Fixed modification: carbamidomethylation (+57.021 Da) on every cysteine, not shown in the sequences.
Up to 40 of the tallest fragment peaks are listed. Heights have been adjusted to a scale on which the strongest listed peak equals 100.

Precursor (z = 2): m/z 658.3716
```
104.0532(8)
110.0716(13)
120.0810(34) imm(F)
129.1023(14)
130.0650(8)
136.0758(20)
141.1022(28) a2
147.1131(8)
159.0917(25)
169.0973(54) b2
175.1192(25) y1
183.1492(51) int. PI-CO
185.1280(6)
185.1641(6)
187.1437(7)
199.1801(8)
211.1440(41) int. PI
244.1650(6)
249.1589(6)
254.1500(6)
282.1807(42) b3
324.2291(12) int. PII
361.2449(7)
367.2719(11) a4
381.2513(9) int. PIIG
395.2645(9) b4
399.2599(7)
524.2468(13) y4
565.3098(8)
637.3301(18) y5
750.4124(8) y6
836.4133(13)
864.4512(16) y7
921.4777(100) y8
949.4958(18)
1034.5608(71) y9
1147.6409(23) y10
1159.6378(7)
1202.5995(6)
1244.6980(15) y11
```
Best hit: APIIGNLLSFDR
Reliability: 99%
Alternative assignments: none found
Elemental formula: C60H98N16O17; Theoretical neutral mass: 1314.7296 Da; Explained intensity: 74%; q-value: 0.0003; Protein's organism: Nematostella vectensis; Observed mass: 1314.729 Da

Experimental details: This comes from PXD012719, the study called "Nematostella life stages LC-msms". The sample derives from Nematostella vectensis. Protease for the digest: trypsin. Note that the instrument was Q Exactive. Multiply charged fragments may be listed at their singly charged m/z, since the data were charge-deconvoluted.